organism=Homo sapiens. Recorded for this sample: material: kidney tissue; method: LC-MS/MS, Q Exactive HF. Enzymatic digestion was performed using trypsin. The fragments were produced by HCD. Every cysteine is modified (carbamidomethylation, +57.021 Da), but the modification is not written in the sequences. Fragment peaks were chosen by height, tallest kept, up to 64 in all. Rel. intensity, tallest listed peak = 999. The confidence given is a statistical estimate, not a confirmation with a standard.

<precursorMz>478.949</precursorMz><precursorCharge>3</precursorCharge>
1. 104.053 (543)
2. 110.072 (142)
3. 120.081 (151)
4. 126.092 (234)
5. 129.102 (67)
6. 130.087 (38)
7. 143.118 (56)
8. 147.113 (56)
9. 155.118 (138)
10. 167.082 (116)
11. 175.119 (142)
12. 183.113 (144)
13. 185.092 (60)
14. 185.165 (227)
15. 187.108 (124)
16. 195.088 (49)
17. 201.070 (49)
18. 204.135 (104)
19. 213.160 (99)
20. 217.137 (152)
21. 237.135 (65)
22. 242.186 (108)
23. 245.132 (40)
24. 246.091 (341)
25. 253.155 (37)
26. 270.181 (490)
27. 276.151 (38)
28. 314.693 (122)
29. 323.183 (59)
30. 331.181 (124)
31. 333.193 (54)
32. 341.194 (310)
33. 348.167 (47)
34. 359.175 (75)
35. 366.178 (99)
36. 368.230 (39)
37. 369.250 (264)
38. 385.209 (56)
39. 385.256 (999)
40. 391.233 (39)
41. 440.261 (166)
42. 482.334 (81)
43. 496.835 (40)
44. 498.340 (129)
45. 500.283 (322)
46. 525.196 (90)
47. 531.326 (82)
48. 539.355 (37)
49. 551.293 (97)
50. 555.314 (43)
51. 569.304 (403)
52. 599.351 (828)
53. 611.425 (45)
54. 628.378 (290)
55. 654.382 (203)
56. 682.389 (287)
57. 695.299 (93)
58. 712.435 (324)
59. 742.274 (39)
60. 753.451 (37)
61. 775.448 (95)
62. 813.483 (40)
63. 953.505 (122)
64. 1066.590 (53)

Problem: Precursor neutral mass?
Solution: The m/z less the proton mass (1.00728), all multiplied by 3, is 1433.825 Da.

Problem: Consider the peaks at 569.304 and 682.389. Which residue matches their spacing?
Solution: A residue mass of 113.084, that of leucine or isoleucine (L/I), matches the observed gap of 113.085.

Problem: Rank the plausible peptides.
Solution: [+42.0106]-VKVLGDVIEVHGK
Conf.: 0.99

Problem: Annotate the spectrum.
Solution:
| m/z | ion |
|---|---|
| 110.072 | imm H |
| 129.102 | y1-H2O |
| 130.087 | y1-NH3 |
| 147.113 | y1 |
| 187.108 | y2-NH3 |
| 204.135 | y2 |
| 242.186 | a2 |
| 253.155 | b2-NH3 |
| 270.181 | b2 |
| 276.151 | y5-H2O^2 |
| 323.183 | y3-H2O |
| 341.194 | y3 |
| 348.167 | EVH-H2O internal |
| 366.178 | EVH internal |
| 369.250 | b3 |
| 385.209 | VLGD internal |
| 391.233 | y7^2 |
| 440.261 | y4 |
| 482.334 | b4 |
| 539.355 | b5 |
| 551.293 | y5-H2O |
| 569.304 | y5 |
| 654.382 | b6 |
| 682.389 | y6 |
| 753.451 | b7 |
| 953.505 | y9 |
| 1066.590 | y10 |

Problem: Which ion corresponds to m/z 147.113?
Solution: m/z 147.113 is labelled y1, which refers to the last residue (K), charge 1+.

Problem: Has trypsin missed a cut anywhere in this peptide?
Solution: 1 in total, after K2.

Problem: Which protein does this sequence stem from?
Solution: Alpha-crystallin B chain (CRYAB, P02511), residues 91 to 103.